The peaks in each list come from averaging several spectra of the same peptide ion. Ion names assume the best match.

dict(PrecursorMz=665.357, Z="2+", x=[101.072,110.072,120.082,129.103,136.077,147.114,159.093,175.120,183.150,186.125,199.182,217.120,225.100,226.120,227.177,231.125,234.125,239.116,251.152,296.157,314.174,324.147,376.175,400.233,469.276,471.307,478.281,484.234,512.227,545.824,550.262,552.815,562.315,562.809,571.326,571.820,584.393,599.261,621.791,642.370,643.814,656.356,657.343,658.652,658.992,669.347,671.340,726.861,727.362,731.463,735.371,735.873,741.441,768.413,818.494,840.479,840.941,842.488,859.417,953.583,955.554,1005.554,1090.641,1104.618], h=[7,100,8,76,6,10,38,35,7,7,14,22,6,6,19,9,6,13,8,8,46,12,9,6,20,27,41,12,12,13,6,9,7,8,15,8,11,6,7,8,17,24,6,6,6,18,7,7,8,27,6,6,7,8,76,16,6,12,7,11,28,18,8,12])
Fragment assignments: imm. H 110.072 | y7 818.494 | y8^2 478.281 | imm. W 159.093 | y1 175.120 | y8 955.554 | y6 731.463 | y4 471.307 | prec-H2O^2 656.356 | y8-H2O^2 469.276 | y9^2 571.326 | a4 484.234 | b4 512.227 | int. WH 324.147 | y5 584.393 | y9-NH3^2 562.809 | int. WH-CO 296.157 | y9^2+i 571.820 | imm. F 120.082 | b7 859.417 | y9-H2O^2 562.315 | b5 599.261 | int. HS 225.100
Peptide candidates:
  STWHSFLPAKR - confident
Mods: none
Calculated mass: 1328.6990 Da
Intensity explained: 52%
Bond coverage: 7 of 10
Order taken from the database: S1-T2, P8-K10

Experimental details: Species of origin: Escherichia coli. The data were collected using HCD fragmentation.